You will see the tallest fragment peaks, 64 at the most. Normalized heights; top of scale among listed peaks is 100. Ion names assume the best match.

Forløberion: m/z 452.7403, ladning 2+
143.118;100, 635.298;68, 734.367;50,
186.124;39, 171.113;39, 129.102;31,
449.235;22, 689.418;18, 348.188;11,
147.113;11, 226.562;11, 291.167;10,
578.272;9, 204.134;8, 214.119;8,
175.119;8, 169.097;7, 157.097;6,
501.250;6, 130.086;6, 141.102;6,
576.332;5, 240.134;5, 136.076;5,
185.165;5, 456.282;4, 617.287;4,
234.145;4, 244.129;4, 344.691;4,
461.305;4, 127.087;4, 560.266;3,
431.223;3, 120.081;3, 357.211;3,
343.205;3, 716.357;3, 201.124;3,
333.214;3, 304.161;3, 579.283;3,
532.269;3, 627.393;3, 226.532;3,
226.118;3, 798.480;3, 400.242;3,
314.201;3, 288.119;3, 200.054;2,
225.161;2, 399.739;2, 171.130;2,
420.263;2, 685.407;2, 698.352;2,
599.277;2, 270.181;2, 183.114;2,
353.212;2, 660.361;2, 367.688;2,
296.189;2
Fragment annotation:
147.113 y1 +K
204.134 y2 +G
291.167 y3 +S
348.188 y4 +G
449.235 y5 +T
578.272 y6 +E
635.298 y7 +G
734.367 y8 +V
367.688 y8++
171.113 b2 +GI
270.181 b3 +V
129.102 y1-H2O
130.086 y1-NH3
186.124 y2-H2O
431.223 y5-H2O
560.266 y6-H2O
617.287 y7-H2O
716.357 y8-H2O
143.118 a2
157.097 int(VG)
288.119 int(GET)
Call: GIVGETGSGK
Estimated confidence: very strong
Molecular formula: C37H65N11O15; Calculated monoisotopic mass: 903.4662 Da; Share of listed intensity explained: 72%; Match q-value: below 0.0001; Taxon: Fervidobacterium pennivorans; Observed mass: 903.466 Da; Peptide ends: one end was not made by the enzyme; Residues whose order the peaks leave open: G1-I2

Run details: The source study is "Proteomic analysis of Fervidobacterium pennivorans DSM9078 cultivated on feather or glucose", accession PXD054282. The sample material stems from Fervidobacterium pennivorans DSM 9078. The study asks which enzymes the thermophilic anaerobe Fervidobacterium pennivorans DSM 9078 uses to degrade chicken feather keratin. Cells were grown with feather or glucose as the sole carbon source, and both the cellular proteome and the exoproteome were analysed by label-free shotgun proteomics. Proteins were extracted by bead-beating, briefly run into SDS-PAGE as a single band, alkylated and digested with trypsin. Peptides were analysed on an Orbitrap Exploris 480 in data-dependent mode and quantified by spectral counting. Sample details: strain: DSM 9078; genome: CP003260. Digested with trypsin. MS instrument: Orbitrap Exploris 480.